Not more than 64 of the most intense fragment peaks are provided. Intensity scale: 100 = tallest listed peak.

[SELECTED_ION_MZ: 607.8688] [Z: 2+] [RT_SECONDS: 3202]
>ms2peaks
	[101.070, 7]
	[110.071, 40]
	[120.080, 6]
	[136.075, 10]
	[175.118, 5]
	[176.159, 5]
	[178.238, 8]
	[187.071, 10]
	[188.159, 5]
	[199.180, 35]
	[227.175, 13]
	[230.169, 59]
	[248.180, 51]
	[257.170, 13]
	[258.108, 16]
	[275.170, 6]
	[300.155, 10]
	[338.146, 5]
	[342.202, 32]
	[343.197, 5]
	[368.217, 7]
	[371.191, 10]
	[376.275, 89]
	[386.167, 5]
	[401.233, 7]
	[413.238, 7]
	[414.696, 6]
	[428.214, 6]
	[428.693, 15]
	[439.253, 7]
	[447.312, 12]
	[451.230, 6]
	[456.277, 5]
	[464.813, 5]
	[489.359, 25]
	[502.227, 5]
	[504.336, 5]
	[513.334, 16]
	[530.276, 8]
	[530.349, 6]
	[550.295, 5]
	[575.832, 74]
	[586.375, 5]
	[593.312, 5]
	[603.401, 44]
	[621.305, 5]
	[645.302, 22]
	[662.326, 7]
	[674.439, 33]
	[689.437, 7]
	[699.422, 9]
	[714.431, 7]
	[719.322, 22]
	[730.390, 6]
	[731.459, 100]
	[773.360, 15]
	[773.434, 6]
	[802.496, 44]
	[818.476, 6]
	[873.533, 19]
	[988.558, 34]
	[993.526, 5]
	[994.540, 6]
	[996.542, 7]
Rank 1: LLDAAGANLK[+229.1629] - 99%
Mods: a TMT 6/10/11-plex tag on K10
Chemical formula: C51[13C]4H96N13[15N]O16
Mass error: -0.2 ppm
Matched intensity: 54%
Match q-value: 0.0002
Source protein: Glyoxylate and hydroxypyruvate reductase (GRHPR, A0ABI7WNE2)
Protein positions: 165-174
What each peak is:
- y1+, 376.28
- y2+, 489.36
- y3+, 603.40
- y4+, 674.44
- y5+, 731.46
- y6+, 802.50
- y7+, 873.53
- y8+, 988.56
- b2+, 227.18
- b3+, 342.20
- b4+, 413.24
- y3-NH3+, 586.38
- y5-NH3+, 714.43
- a2+, 199.18
- DA internal, 187.07
- DAA internal, 258.11
- LDA internal, 300.16
- LDAA internal, 371.19
- whole tag, 230.17

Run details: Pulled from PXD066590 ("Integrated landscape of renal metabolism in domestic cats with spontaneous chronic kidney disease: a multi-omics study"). Biological source: Felis catus. Conditions of this sample: material: kidney cortex. Proteolytic enzyme: trypsin. Acquisition instrument: Orbitrap Fusion Lumos.